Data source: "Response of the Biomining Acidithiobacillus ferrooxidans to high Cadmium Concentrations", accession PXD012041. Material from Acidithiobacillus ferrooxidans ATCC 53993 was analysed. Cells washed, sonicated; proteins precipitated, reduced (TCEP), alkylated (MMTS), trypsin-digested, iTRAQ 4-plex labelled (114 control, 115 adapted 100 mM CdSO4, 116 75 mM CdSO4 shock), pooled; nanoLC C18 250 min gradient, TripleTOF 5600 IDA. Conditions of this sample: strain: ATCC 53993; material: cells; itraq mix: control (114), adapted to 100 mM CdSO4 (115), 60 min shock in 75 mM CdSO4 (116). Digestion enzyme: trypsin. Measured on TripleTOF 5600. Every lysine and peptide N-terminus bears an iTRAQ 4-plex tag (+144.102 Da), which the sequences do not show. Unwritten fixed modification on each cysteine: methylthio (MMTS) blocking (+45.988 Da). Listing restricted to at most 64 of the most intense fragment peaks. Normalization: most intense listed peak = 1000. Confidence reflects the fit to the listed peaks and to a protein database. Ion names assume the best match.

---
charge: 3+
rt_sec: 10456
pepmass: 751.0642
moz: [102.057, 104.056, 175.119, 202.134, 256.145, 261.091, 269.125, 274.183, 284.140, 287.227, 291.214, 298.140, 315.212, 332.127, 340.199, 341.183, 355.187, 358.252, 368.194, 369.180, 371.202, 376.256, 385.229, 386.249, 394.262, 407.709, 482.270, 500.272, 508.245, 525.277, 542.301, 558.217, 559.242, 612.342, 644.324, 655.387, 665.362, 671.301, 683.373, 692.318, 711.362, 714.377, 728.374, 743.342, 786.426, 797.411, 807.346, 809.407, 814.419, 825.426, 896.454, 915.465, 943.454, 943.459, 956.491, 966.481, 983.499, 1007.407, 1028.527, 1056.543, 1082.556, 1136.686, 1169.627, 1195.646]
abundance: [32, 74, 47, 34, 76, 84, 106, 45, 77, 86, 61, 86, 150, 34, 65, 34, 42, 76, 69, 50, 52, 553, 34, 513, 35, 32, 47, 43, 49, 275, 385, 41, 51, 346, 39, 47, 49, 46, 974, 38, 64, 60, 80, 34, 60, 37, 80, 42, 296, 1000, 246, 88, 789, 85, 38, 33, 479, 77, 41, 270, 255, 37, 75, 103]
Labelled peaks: y(1) +R 175.119, y(2) +V 274.183, y(5) +PGN 542.301, y(6) +W 728.374, y(7) +P 825.426, y(9) +SA 983.499, y(10) +V 1082.556, y(11) +L 1195.646, b(2) +GI 315.212, b(3) +A 386.249, b(5) +PE 612.342, b(6) +A 683.373, b(7) +M 814.419, b(8) +E 943.459, b(9) +L 1056.543, b(10) +L 1169.627, y(3)-NH3 371.202, y(5)-NH3 525.277, b(6)-H2O 665.362, a(3) 358.252, a(6) 655.387, a(7) 786.426, a(8) 915.465, internal-PGN 269.125, internal-APE 298.140, internal-EAM 332.127, internal-PEAME 558.217, internal-PEAMEL 671.301
Candidates, best first:
1. GIAPEAMELLVSAPWPGNVR - 0.99
PTMs: only the fixed ones
Chemical formula: C99[13C]3H163N26[15N]O28S
Precursor error: -10.9 ppm
Bond coverage: 14 of 19
Protein's organism: Acidithiobacillus ferrooxidans
Neutral mass: 2250.171 Da
Order not fixed by the main ion series: G1-I2, P4-E5, S12-A13, P16-N18